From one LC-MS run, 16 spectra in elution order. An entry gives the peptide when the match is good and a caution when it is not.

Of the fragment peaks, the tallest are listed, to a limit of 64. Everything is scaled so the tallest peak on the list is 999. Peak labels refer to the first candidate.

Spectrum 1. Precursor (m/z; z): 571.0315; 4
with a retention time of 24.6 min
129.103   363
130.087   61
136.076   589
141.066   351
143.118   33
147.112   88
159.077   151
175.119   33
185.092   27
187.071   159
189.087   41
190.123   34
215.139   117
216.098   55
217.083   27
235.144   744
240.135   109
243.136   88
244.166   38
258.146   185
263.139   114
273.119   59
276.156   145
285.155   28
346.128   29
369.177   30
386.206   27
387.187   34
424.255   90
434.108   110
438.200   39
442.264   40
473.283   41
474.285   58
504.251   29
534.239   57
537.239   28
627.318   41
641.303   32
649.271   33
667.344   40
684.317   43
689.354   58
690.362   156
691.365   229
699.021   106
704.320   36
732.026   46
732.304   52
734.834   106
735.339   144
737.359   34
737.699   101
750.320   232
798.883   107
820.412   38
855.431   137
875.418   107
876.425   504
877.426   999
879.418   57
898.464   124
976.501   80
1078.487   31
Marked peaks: 147.112 y(1) +K; 276.156 y(2) +E; 534.239 y(4) +EE; 649.271 y(5) +D; 750.320 y(6) +T; 1078.487 y(9) +AEK; 684.317 y(12)++ +STT; 734.834 y(13)++ +T; 798.883 y(14)++ +K; 855.431 y(15)++ +I; 627.318 y(17)+++ +GI; 699.021 y(19)+++ +TN; 737.359 y(20)+++ +D; 187.071 b(2) +AD; 129.103 y(1)-H2O; 130.087 y(1)-NH3; 258.146 y(2)-H2O; 387.187 y(3)-H2O; 732.304 y(6)-H2O; 667.344 b(7)-H2O; 159.077 a(2); 273.119 internal-TNG; 285.155 internal-NGI; 386.206 internal-TNGI; 735.339 y(13)++ isotope
Sequence: ADTNGIIKTSTTAEKTDEEEK [confident, 99%]

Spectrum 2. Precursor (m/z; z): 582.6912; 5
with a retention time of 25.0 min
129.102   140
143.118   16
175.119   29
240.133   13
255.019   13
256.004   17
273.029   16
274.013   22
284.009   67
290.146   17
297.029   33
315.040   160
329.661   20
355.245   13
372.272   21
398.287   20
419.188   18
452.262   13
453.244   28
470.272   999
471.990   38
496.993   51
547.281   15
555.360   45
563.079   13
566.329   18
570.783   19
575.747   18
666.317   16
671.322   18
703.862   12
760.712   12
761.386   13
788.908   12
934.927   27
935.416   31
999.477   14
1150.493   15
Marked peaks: 175.119 y(1) +R; 290.146 y(2) +D; 419.188 y(3) +E; 547.281 y(4) +K; 1150.493 y(9); 575.747 y(9)++; 934.927 y(16)++; 666.317 y(17)+++ +K; 760.712 y(20)+++ +GII; 329.661 y(5)-H2O++
Sequence: VKADTN(deam)GIIKTSTTAEKTDEEEKEDR [probable, 90%]

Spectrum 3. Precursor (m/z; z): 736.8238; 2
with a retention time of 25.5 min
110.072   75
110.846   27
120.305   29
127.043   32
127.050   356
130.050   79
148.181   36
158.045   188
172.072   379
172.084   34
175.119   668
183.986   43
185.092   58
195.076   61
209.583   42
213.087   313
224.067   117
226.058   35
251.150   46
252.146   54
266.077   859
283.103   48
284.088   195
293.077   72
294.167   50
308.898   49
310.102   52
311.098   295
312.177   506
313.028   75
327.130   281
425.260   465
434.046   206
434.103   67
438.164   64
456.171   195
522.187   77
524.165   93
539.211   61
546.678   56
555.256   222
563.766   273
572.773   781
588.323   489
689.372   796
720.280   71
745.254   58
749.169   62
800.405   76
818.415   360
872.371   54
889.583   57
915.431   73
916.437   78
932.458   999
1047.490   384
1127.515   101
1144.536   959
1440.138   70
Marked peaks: 175.119 y(1) +R; 312.177 y(2) +H; 425.260 y(3) +L; 588.323 y(4) +Y; 689.372 y(5) +T; 818.415 y(6) +E; 932.458 y(7) +N; 1047.490 y(8) +D; 1144.536 y(9) +P; 572.773 y(9)++; 158.045 b(1) +(ac)-D; 294.167 y(2)-H2O; 800.405 y(6)-H2O; 915.431 y(7)-NH3; 1127.515 y(9)-NH3; 563.766 y(9)-H2O++; 311.098 b(3)-H2O; 524.165 b(5)-NH3; 130.050 a(1); 172.072 internal-GN; 185.092 internal-PD-CO; 213.087 internal-PD; 251.150 internal-LH; 327.130 internal-NPD; 456.171 internal-PDNE; 720.280 internal-PDNETY; 110.072 imm H; 916.437 y(7)-NH3 isotope
Sequence: (ac)-DGNPDNETYLHR [confident, 99%]

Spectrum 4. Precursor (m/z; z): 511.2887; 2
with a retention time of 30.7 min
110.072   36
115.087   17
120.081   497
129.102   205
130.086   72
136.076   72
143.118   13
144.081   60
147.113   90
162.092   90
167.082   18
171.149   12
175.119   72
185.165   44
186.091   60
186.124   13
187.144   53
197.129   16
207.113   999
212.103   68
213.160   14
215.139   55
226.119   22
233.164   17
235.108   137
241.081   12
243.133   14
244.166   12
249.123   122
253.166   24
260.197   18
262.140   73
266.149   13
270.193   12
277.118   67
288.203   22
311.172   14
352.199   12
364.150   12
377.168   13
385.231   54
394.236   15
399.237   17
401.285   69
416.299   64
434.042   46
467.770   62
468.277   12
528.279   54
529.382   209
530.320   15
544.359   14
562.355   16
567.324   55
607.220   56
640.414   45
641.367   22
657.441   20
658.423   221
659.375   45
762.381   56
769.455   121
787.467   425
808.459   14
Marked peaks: 147.113 y(1) +K; 260.197 y(2) +L; 416.299 y(3) +R; 529.382 y(4) +L; 658.423 y(5) +E; 787.467 y(6) +E; 394.236 y(6)++; 467.770 y(7)++ +F; 235.108 b(2) +SF; 364.150 b(3) +E; 762.381 b(6) +ELR; 129.102 y(1)-H2O; 130.086 y(1)-NH3; 640.414 y(5)-H2O; 769.455 y(6)-H2O; 385.231 y(6)-H2O++; 207.113 a(2); 215.139 internal-EL-CO; 243.133 internal-EL; 249.123 internal-FE-CO; 270.193 internal-LR; 277.118 internal-FE; 399.237 internal-ELR; 528.279 internal-EELR; 120.081 imm F
Sequence: SFEELRLK [confident, 99%]

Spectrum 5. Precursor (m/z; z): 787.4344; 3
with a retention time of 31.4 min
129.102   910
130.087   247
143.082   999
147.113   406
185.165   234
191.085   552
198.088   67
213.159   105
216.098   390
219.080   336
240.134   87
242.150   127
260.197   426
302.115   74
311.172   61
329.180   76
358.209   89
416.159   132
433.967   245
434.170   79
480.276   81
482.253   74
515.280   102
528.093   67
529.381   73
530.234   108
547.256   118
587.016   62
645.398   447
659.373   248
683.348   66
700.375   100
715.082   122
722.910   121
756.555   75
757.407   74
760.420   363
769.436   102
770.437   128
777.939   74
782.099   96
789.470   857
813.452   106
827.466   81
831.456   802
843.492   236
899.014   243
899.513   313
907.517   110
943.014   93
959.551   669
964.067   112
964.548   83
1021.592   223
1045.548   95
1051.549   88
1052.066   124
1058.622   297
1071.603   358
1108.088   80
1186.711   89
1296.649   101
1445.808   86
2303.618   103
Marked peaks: 147.113 y(1) +K; 260.197 y(2) +I; 645.398 y(6); 760.420 y(7) +D; 831.456 y(8) +A; 959.551 y(9) +K; 480.276 y(9)++; 1058.622 y(10) +V; 1186.711 y(11) +K; 722.910 y(13)++ +EE; 843.492 y(15)++ +IK; 907.517 y(16)++ +Q; 964.067 y(17)++ +L; 1071.603 y(19)++ +TN; 219.080 b(2) +SM; 434.170 b(4) +TN; 547.256 b(5) +L; 1045.548 b(9); 129.102 y(1)-H2O; 130.087 y(1)-NH3; 813.452 y(8)-H2O; 777.939 y(14)-H2O++; 899.014 y(16)-NH3++; 302.115 b(3)-H2O; 416.159 b(4)-H2O; 530.234 b(5)-NH3; 191.085 a(2); 198.088 internal-TN-H2O; 216.098 internal-TN; 242.150 internal-LQ; 311.172 internal-TNL-H2O; 329.180 internal-TNL; 515.280 internal-KEEK; 899.513 y(16)-NH3++ isotope
Sequence: SMTNLQIKEEKVKADTNGIIK [confident, 99%]

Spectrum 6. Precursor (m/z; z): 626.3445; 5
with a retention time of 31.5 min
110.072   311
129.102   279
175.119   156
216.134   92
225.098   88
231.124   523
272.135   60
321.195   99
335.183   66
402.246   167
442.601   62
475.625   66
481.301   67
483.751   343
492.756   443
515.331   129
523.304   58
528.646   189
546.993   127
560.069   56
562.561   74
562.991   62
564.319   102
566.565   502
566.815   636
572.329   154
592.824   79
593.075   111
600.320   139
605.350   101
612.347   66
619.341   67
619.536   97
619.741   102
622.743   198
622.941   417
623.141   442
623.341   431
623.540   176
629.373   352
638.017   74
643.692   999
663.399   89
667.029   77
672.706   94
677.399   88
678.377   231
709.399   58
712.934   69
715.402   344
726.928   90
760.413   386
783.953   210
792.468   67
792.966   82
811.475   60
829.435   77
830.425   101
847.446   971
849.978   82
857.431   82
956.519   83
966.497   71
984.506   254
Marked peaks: 175.119 y(1) +R; 402.246 y(3) +LN; 515.331 y(4) +I; 629.373 y(5) +N; 760.413 y(6) +M; 847.446 y(7) +S; 984.506 y(8) +H; 492.756 y(8)++; 600.320 y(10)++ +SK; 321.195 b(6)++; 792.468 b(15)++; 528.646 b(15)+++; 572.329 b(16)+++ +M; 605.350 b(17)+++ +V; 643.692 b(18)+++ +D; 672.706 b(19)+++ +S; 715.402 b(20)+++ +K; 272.135 y(2)-NH3; 612.347 y(5)-NH3; 829.435 y(7)-H2O; 830.425 y(7)-NH3; 966.497 y(8)-H2O; 483.751 y(8)-H2O++; 677.399 b(13)-NH3++; 726.928 b(14)-NH3++; 783.953 b(15)-NH3++; 956.519 b(18)-NH3++; 622.743 precursor-H2O^5; 622.941 precursor-NH3^5; 216.134 internal-SK; 225.098 internal-HS; 110.072 imm H; 623.141 precursor-NH3^5 isotope; 623.341 precursor-NH3^5 2nd isotope; 623.540 precursor-NH3^5 3rd isotope; 792.966 b(15)++ isotope
Sequence: IGRTGRFGKRGLAVNMVDSKHSMNILNR [probable, 90%]

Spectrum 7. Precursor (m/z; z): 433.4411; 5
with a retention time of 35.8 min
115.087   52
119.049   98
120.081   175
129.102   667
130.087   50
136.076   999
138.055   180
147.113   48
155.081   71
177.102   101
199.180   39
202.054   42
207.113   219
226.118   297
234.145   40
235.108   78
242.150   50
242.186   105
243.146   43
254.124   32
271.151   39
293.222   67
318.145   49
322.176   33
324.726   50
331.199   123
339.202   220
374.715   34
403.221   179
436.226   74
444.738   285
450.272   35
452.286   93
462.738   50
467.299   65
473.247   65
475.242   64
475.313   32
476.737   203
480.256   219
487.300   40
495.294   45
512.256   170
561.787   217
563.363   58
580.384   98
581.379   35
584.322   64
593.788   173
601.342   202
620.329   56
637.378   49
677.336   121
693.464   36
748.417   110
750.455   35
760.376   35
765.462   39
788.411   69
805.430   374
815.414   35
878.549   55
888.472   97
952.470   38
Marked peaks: 147.113 y(1) +K; 234.145 y(2) +S; 331.199 y(3) +P; 487.300 y(4) +R; 601.342 y(5) +N; 748.417 y(6) +F; 805.430 y(7) +G; 403.221 y(7)++; 952.470 y(8) +M(ox); 476.737 y(8)++; 512.256 y(9)++ +A; 593.788 y(10)++ +Y; 242.186 b(2) +LK; 467.299 b(4) +PQ; 580.384 b(5) +L; 693.464 b(6) +L; 878.549 b(8) +QG; 129.102 y(1)-H2O; 130.087 y(1)-NH3; 584.322 y(5)-NH3; 788.411 y(7)-NH3; 888.472 y(8)-CH4SO; 444.738 y(8)-CH4SO++; 480.256 y(9)-CH4SO++; 561.787 y(10)-CH4SO++; 450.272 b(4)-NH3; 207.113 internal-YA-CO; 226.118 internal-PQ; 235.108 internal-YA; 242.150 internal-QL; 271.151 internal-NR; 339.202 internal-PQL; 452.286 internal-PQLL; 475.242 internal-GFNR; 120.081 imm F; 136.076 imm Y
Sequence: LKPQLLQGVYAM(ox)GFNRPSK [confident, 99%]

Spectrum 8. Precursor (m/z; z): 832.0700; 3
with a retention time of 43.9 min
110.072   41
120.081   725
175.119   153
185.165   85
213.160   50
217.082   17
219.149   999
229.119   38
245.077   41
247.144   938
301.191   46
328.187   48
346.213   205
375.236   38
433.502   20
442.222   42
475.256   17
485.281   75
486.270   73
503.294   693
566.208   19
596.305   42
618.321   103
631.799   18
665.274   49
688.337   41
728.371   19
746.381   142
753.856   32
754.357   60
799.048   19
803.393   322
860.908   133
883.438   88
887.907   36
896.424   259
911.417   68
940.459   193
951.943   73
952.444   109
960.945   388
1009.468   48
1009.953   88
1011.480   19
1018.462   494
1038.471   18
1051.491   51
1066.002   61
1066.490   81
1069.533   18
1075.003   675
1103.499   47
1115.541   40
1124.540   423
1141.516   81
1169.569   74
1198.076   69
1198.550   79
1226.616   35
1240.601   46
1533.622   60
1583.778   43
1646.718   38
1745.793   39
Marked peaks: 175.119 y(1) +R; 375.236 y(3) +SI; 631.799 y(11)++; 688.337 y(12)++ +I; 753.856 y(13)++ +M; 803.393 y(14)++ +V; 860.908 y(15)++ +D; 896.424 y(16)++ +A; 960.945 y(17)++ +E; 1018.462 y(18)++ +D; 1075.003 y(19)++ +L; 1124.540 y(20)++ +V; 1198.076 y(21)++ +F; 799.048 y(21)+++; 247.144 b(2) +VF; 346.213 b(3) +V; 887.907 y(16)-NH3++; 951.943 y(17)-H2O++; 952.444 y(17)-NH3++; 1009.468 y(18)-H2O++; 1009.953 y(18)-NH3++; 1066.002 y(19)-H2O++; 1066.490 y(19)-NH3++; 1115.541 y(20)-H2O++; 1051.491 b(19)-H2O++; 219.149 a(2); 185.165 internal-VL-CO; 213.160 internal-VL; 217.082 internal-DT; 229.119 internal-LD; 245.077 internal-DE; 328.187 internal-VLD; 475.256 internal-FVLD; 110.072 imm H; 120.081 imm F
Sequence: VFVLDEADVMIDTQGFSDHSIR [confident, 99%]

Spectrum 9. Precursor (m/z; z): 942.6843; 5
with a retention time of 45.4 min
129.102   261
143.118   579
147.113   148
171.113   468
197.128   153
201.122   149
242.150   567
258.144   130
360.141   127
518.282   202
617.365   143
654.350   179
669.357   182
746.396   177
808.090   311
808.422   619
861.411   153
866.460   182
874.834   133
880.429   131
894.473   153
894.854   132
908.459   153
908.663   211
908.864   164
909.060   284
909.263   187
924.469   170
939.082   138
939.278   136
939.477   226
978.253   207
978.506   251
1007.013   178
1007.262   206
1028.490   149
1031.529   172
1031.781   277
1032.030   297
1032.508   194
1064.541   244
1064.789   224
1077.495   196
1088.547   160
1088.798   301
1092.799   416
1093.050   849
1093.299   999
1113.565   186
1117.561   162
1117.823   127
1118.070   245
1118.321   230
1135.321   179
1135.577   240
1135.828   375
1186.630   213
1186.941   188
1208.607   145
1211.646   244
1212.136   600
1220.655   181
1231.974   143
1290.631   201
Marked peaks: 147.113 y(1) +K; 518.282 y(4) +EIE; 746.396 y(6) +LD; 861.411 y(7) +D; 1077.495 y(9) +TD; 1231.974 y(30)+++; 908.459 y(38)^5; 171.113 b(2) +GL; 242.150 b(3) +A; 129.102 y(1)-H2O; 258.144 y(2)-H2O; 143.118 a(2); 939.082 precursor-NH3^5; 908.663 y(38)^5 isotope; 908.864 y(38)^5 2nd isotope; 909.060 y(38)^5 3rd isotope; 939.278 precursor-NH3^5 isotope; 939.477 precursor-NH3^5 2nd isotope
Sequence: GLAVNMVDSKHSMNILNRIQEHFNKKIERLDTDDLDEIEK isolated at M+1 [possible, 60%]

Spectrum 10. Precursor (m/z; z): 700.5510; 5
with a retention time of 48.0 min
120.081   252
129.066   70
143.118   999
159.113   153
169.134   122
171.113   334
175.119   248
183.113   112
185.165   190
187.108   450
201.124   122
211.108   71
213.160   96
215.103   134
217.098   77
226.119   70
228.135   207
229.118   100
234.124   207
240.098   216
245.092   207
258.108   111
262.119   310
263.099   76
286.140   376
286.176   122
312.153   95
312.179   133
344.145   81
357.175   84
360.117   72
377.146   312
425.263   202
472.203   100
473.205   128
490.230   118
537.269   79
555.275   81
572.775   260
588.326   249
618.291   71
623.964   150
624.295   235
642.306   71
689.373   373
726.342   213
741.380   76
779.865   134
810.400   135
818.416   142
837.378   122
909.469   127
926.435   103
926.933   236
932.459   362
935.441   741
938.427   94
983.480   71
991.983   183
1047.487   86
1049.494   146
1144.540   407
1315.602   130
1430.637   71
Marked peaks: 175.119 y(1) +R; 312.179 y(2) +H; 425.263 y(3) +L; 588.326 y(4) +Y; 689.373 y(5) +T; 818.416 y(6) +E; 932.459 y(7) +N; 1047.487 y(8) +D; 1144.540 y(9) +P; 572.775 y(9)++; 1315.602 y(11) +GN; 1430.637 y(12) +D; 779.865 y(13)++ +K; 837.378 y(14)++ +D; 935.441 y(16)++ +PV; 623.964 y(16)+++; 991.983 y(17)++ +L; 1049.494 y(18)++ +D; 171.113 b(2) +GI; 286.140 b(3) +D; 642.306 b(6) +VEQ; 741.380 b(7) +V; 926.435 y(16)-H2O++; 926.933 y(16)-NH3++; 624.295 b(6)-H2O; 810.400 b(8)-H2O; 909.469 b(9)-H2O; 143.118 a(2); 159.113 internal-VS-CO; 185.165 internal-VI-CO; 187.108 internal-VS; 201.124 internal-ID-CO; 213.160 internal-VI; 215.103 internal-DV; 228.135 internal-QV; 229.118 internal-ID; 234.124 internal-NF-CO; 240.098 internal-EQ-H2O; 258.108 internal-EQ; 262.119 internal-NF; 286.176 internal-VSV; 312.153 internal-PVD; 344.145 internal-DVE; 357.175 internal-VEQ; 377.146 internal-NFD; 472.203 internal-DVEQ; 490.230 internal-INFD; 555.275 internal-PVDKD; 120.081 imm F
Sequence: GIDVEQVSVVINFDLPVDKDGNPDNETYLHR isolated at M+1 [probable, 90%]

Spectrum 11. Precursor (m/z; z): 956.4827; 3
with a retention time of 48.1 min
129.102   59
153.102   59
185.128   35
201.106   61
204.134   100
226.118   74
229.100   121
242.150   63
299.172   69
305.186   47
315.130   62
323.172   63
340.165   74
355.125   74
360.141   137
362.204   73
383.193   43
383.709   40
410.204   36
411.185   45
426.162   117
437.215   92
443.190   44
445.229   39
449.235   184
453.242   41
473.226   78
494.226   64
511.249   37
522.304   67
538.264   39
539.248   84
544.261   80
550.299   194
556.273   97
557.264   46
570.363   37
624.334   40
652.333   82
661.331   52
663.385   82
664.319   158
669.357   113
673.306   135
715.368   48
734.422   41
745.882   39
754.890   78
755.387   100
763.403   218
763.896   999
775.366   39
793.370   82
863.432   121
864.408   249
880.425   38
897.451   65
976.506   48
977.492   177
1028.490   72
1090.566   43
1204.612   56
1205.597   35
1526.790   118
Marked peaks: 204.134 y(2) +GK; 305.186 y(3) +T; 362.204 y(4) +G; 449.235 y(5) +S; 793.370 y(8) +Q(deam)SQ; 864.408 y(9) +A; 977.492 y(10) +I; 1090.566 y(11) +L; 1204.612 y(12) +N; 715.368 y(14)++ +PQ; 1526.790 y(15) +P; 763.896 y(15)++; 242.150 b(2) +IQ; 556.273 b(5) +ENA; 669.357 b(6) +L; 897.451 b(8) +PM; 1028.490 b(9) +M; 129.102 y(1)-H2O; 775.366 y(8)-H2O; 754.890 y(15)-H2O++; 755.387 y(15)-NH3++; 538.264 b(5)-H2O; 539.248 b(5)-NH3; 652.333 b(6)-NH3; 880.425 b(8)-NH3; 185.128 internal-AL; 201.106 internal-PM-CO; 226.118 internal-PQ; 229.100 internal-PM; 299.172 internal-NAL; 315.130 internal-ENA; 323.172 internal-PPQ; 360.141 internal-PMM; 437.215 internal-PPQN; 443.190 internal-QENA; 453.242 internal-PQNL; 473.226 internal-LPMM; 544.261 internal-PMMLA; 550.299 internal-PPQNL; 663.385 internal-PPQNLI; 673.306 internal-PMMLAE
Sequence: IQENALPMMLAEPPQNLIAQ(deam)SQSGTGK [confident, 98%]

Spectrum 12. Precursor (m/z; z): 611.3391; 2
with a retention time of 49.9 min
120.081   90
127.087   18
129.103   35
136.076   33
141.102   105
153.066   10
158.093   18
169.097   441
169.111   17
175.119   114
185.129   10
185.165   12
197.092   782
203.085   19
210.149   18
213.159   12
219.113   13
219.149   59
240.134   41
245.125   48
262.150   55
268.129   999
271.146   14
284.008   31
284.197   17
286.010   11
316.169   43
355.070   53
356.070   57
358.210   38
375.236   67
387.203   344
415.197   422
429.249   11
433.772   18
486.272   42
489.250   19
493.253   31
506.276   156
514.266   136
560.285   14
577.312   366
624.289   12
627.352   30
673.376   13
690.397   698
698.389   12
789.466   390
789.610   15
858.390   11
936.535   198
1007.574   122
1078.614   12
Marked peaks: 175.119 y(1) +R; 262.150 y(2) +S; 375.236 y(3) +L; 506.276 y(4) +M; 577.312 y(5) +A; 690.397 y(6) +L; 789.466 y(7) +V; 936.535 y(8) +F; 1007.574 y(9) +A; 1078.614 y(10) +A; 158.093 y(1)-NH3; 245.125 y(2)-NH3; 358.210 y(3)-NH3; 489.250 y(4)-NH3; 560.285 y(5)-NH3; 673.376 y(6)-NH3; 197.092 b(2)-H2O; 268.129 b(3)-H2O; 415.197 b(4)-H2O; 514.266 b(5)-H2O; 627.352 b(6)-H2O; 698.389 b(7)-H2O; 185.129 internal-LA; 185.165 internal-VL-CO; 203.085 internal-AM; 213.159 internal-VL; 219.113 internal-AF; 284.197 internal-VLA; 316.169 internal-LAM; 120.081 imm F
Sequence: (ac)-TAAFVLAMLSR [confident, 99%]

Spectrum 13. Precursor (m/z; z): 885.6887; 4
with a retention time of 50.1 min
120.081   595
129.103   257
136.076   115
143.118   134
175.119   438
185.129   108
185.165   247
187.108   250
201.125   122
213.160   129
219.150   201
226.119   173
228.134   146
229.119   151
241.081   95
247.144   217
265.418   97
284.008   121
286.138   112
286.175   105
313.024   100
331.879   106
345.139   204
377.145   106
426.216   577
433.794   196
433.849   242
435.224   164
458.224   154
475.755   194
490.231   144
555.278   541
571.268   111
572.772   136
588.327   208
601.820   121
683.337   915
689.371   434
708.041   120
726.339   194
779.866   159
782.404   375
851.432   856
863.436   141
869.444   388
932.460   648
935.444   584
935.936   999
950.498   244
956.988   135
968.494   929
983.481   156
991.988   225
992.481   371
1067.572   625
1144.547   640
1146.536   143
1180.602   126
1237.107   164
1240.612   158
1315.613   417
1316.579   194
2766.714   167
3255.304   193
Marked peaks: 175.119 y(1) +R; 588.327 y(4) +YLH; 689.371 y(5) +T; 932.460 y(7) +NE; 1144.547 y(9) +PD; 572.772 y(9)++; 1315.613 y(11) +GN; 779.866 y(13)++ +KD; 935.444 y(16)++ +PVD; 991.988 y(17)++ +L; 458.224 y(7)-NH3++; 983.481 y(17)-NH3++; 185.129 a(2); 286.175 internal-VSV; 345.139 internal-NET; 377.145 internal-NFD; 490.231 internal-INFD; 555.278 internal-PVDKD; 120.081 imm F; 136.076 imm Y; 992.481 y(17)++ isotope
Sequence: (ac)-GIDVEQVSVVINFDLPVDKDGNPDNETYLHR [probable, 90%]

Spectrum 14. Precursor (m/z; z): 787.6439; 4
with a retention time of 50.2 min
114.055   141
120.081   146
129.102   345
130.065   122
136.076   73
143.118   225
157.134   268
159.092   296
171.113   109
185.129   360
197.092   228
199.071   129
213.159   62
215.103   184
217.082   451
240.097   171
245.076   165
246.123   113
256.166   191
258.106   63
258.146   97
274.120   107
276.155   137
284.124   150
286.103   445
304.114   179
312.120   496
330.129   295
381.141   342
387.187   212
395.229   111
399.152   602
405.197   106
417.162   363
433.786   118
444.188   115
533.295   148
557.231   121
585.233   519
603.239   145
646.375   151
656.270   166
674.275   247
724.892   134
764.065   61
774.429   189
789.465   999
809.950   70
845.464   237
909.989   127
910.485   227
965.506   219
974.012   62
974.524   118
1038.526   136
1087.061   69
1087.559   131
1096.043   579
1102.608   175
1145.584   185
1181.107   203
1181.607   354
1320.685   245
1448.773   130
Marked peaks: 276.155 y(2) +EK; 405.197 y(3) +E; 533.295 y(4) +K; 646.375 y(5) +I; 774.429 y(6) +Q; 1102.608 y(9) +TNL; 1320.685 y(11) +SM; 1448.773 y(12) +K; 724.892 y(12)++; 809.950 y(14)++ +AV; 845.464 y(15)++ +A; 909.989 y(16)++ +E; 974.012 y(17)++ +Q; 1038.526 y(18)++ +E; 1096.043 y(19)++ +D; 1145.584 y(20)++ +V; 764.065 y(20)+++; 1181.107 y(21)++ +A; 114.055 b(1) +(ac)-A; 215.103 b(2) +T; 330.129 b(3) +D; 417.162 b(4) +S; 603.239 b(5) +W; 674.275 b(6) +A; 129.102 y(1)-H2O; 258.146 y(2)-H2O; 387.187 y(3)-H2O; 965.506 y(17)-NH3++; 197.092 b(2)-H2O; 312.120 b(3)-H2O; 399.152 b(4)-H2O; 585.233 b(5)-H2O; 656.270 b(6)-H2O; 143.118 internal-AV-CO; 157.134 internal-AL-CO; 171.113 internal-AV; 185.129 internal-AL; 199.071 internal-TD-H2O; 217.082 internal-TD; 240.097 internal-EQ-H2O; 245.076 internal-DE; 246.123 internal-SW-CO; 256.166 internal-ALA; 258.106 internal-EQ; 274.120 internal-SW; 286.103 internal-TDS-H2O; 304.114 internal-TDS; 159.092 imm W; 910.485 y(16)++ isotope; 1181.607 y(21)++ isotope
Sequence: (ac)-ATDSWALAVDEQEAAVKSMTNLQIKEEK [confident, 99%]

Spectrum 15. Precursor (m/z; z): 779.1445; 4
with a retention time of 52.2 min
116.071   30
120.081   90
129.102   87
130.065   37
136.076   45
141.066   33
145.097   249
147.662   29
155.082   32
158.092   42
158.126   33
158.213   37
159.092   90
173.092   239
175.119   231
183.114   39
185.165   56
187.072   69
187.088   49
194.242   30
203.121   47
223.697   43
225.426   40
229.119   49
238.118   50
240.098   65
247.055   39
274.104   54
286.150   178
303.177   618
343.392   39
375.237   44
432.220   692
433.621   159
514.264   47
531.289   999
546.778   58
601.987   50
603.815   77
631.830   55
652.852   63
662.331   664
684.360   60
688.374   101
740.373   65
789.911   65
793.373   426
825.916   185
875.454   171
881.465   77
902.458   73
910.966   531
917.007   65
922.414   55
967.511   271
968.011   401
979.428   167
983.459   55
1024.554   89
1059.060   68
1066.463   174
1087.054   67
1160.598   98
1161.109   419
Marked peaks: 175.119 y(1) +R; 303.177 y(2) +Q; 432.220 y(3) +E; 531.289 y(4) +V; 662.331 y(5) +M; 793.373 y(6) +M; 922.414 y(7) +E; 979.428 y(8) +G; 1066.463 y(9) +S; 968.011 b(18)++; 1024.554 b(19)++ +L; 1161.109 b(22)++ +SGE; 158.092 y(1)-NH3; 286.150 y(2)-NH3; 514.264 y(4)-NH3; 902.458 b(17)-H2O++; 1059.060 b(20)-H2O++; 116.071 a(1); 187.072 internal-EG; 229.119 internal-VE; 274.104 internal-SGE; 159.092 imm W
Sequence: (ac)-TASWLAAELSKEGHQVALLSGEMMVEQR [probable, 85%]

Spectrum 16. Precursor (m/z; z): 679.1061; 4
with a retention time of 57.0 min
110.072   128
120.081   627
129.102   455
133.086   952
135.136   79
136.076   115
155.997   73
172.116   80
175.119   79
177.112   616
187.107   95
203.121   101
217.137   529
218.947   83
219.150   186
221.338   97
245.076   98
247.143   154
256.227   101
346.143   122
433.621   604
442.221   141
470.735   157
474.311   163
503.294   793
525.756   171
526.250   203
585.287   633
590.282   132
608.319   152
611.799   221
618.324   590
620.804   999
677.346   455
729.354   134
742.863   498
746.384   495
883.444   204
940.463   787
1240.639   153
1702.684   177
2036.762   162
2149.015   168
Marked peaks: 175.119 y(1) +R; 503.294 y(4) +QSI; 618.324 y(5) +D; 746.384 y(6) +Q; 883.444 y(7) +H; 442.221 y(7)++; 940.463 y(8) +G; 470.735 y(8)++; 585.287 y(10)++ +TQ; 620.804 y(11)++ +A; 677.346 y(12)++ +I; 742.863 y(13)++ +M; 729.354 y(6)-NH3; 525.756 y(9)-H2O++; 526.250 y(9)-NH3++; 611.799 y(11)-H2O++; 219.150 internal-VF-CO; 245.076 internal-DE; 247.143 internal-VF; 346.143 internal-DVM; 474.311 internal-KVFV; 110.072 imm H; 120.081 imm F
Sequence: IKVFVLDEADVMIATQGHQDQSIR [probable, 90%]

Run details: Sample organism: Homo sapiens. Digestion was done with trypsin. Fragmentation: HCD.